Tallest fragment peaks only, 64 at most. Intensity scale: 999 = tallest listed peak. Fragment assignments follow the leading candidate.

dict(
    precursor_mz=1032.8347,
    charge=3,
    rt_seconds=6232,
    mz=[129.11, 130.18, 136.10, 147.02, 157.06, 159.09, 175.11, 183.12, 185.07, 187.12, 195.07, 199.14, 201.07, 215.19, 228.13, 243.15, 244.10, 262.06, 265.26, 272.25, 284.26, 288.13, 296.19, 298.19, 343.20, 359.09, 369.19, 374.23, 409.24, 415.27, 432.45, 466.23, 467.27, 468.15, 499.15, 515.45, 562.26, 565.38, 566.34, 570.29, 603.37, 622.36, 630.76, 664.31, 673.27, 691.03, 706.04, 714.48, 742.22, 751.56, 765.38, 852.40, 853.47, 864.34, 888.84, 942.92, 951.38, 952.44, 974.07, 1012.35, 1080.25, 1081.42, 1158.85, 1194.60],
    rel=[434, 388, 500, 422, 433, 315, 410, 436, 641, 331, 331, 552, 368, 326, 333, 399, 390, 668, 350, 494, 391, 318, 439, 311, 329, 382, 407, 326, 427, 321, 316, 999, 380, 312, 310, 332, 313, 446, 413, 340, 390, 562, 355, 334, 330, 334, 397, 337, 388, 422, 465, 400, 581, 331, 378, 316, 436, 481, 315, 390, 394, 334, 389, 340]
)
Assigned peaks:
* 129.11 = a2 or y1-H2O
* 136.10 = Imm-Y
* 147.02 = y1
* 157.06 = b2
* 262.06 = y2
* 409.24 = y3 or b4
* 466.23 = y4 or b5
* 565.38 = y5 or b6
* 622.36 = y6
* 664.31 = b7
* 751.56 = y7
* 765.38 = b8
* 852.40 = y8
* 864.34 = b9
* 951.38 = y9
* 952.44 = b18++
Putative peptide: VGHDGVVTVEESSTLETYLEVTEGVGFDK
Posterior probability: 0.99
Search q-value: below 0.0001
Source protein: Chaperonin GroEL 1 (groEL1, A0QSS4)
Taxon: Mycolicibacterium smegmatis
Order not shown by the fragments: V1-G2, H3-V7, E10-Y18, L19-E20, G24-F27

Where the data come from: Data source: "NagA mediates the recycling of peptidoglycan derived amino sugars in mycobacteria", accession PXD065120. The sample was obtained from Mycolicibacterium smegmatis. The sample: material: whole cells; medium: Middlebrook 7H9; time: mid-exponential phase (OD600 0.8); genotype: wild type. The digestion used trypsin. For these measurements the instrument was Orbitrap Fusion. Expect fragment mass errors of up to 0.5 m/z.